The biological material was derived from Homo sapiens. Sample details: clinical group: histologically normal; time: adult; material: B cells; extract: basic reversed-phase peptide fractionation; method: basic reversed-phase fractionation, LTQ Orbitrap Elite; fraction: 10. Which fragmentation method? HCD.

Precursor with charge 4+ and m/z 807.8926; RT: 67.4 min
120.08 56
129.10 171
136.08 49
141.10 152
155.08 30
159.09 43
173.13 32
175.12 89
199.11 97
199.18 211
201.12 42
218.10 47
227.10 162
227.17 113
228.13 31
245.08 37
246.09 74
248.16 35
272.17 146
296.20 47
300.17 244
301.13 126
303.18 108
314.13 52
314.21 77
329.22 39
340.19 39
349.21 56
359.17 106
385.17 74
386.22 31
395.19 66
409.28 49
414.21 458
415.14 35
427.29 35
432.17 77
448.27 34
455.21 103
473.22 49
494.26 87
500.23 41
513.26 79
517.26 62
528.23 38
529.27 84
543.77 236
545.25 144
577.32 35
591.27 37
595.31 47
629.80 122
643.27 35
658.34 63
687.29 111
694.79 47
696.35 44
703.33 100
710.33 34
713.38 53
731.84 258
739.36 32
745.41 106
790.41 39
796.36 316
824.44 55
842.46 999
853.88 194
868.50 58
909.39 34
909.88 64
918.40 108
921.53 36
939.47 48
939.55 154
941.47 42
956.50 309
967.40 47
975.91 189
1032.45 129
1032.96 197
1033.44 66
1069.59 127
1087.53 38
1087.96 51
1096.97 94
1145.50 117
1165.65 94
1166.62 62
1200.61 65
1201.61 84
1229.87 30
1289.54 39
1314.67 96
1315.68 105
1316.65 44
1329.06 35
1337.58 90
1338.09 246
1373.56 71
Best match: LLSLKPSEAPELDEDEGFGDWSQRPEQR, 0.99
Molecular formula: C140H214N38O50
Error: +1.3 ppm
Explained intensity: 46%
Cleavages seen: 19 of 27
Organism: Homo sapiens
Observed mass: 3227.541 Da
Fragment assignments: 120.08 is imm F; 159.09 is imm W; 175.12 is y1; 199.18 is a2; 227.17 is b2; 296.20 is b3-H2O; 303.18 is y2; 314.13 is internal-PSE; 314.21 is b3; 329.22 is internal-SLK; 340.19 is internal-PEL; 385.17 is internal-PSEA; 409.28 is b4-H2O; 414.21 is y3-H2O; 427.29 is b4; 455.21 is internal-PELD; 529.27 is y4; 543.77 is y8(2+); 629.80 is y10(2+); 703.33 is y11(2+); 731.84 is y12(2+); 796.36 is y13(2+); 853.88 is y14(2+); 868.50 is b8; 909.39 is y15-H2O(2+); 909.88 is y15-NH3(2+); 918.40 is y15(2+); 921.53 is b9-H2O; 939.55 is b9; 967.40 is y16-NH3(2+); 975.91 is y16(2+); 1032.45 is y17(2+); 1032.96 is y17(2+) M+1; 1096.97 is y18(2+); 1145.50 is y19(2+); 1165.65 is b11; 1337.58 is y23(2+); 1338.09 is y23(2+) M+1
Probable co-eluting peptide: IWNMLNPPAEVTTK, 2+, precursor 807.42. Ions: 248.16 is y2; 300.17 is b2; 349.21 is y3; 448.27 is y4; 545.25 is b4; 577.32 is y5; 658.34 is b5; 745.41 is y7; 842.46 is y8; 956.50 is y9; 1069.59 is y10; 1314.67 is y12